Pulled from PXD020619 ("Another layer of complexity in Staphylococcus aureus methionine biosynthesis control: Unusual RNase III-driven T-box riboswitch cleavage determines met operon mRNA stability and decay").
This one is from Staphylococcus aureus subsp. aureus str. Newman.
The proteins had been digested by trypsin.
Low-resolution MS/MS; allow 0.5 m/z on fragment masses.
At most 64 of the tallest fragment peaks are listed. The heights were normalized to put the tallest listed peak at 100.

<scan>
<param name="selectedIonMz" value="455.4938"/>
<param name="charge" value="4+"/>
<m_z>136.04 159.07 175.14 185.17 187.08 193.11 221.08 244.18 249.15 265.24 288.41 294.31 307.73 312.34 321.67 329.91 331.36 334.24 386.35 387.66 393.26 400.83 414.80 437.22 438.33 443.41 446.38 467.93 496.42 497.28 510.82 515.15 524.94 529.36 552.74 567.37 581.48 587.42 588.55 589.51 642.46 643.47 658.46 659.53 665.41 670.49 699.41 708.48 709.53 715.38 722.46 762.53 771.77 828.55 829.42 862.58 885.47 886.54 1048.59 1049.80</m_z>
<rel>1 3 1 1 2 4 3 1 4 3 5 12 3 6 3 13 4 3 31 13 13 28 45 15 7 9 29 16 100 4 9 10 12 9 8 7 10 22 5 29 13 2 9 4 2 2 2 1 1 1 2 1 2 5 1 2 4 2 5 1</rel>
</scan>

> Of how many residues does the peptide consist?
Length: 15 residues.

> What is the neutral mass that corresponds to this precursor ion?
The calculation (m/z − 1.00728) × 4 returns 1817.946 Da.

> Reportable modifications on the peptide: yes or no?
No.

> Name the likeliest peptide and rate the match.
#1 YIHDIWGYIAPNTKK	99%

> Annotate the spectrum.
- W immonium, 159.07
- a2, 249.15
- b4++, 265.24
- y5++, 294.31
- y8+++, 312.34
- b5++, 321.67
- y6++, 329.91
- y9+++, 331.36
- y7++ or a3, 386.35
- y10+++, 393.26
- b6++, 414.80
- b7++, 443.41
- y8++, 467.93
- y9++, 496.42
- y13+++, 515.15
- b8++, 524.94
- b4, 529.36
- b9++, 581.48
- y5, 587.42
- y5 isotope, 588.55
- y10++, 589.51
- b5, 642.46
- b5 isotope, 643.47
- y6, 658.46
- y6 isotope, 659.53
- b7, 885.47
- b7 isotope, 886.54
- b8, 1048.59

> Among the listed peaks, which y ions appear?
y5, y6, y8, y9, y10 and y13.

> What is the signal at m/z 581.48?
m/z 581.48 is labelled b9++, which refers to the first 9 residues (YIHDIWGYI), charge 2+.

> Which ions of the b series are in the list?
b4, b5, b6, b7, b8 and b9.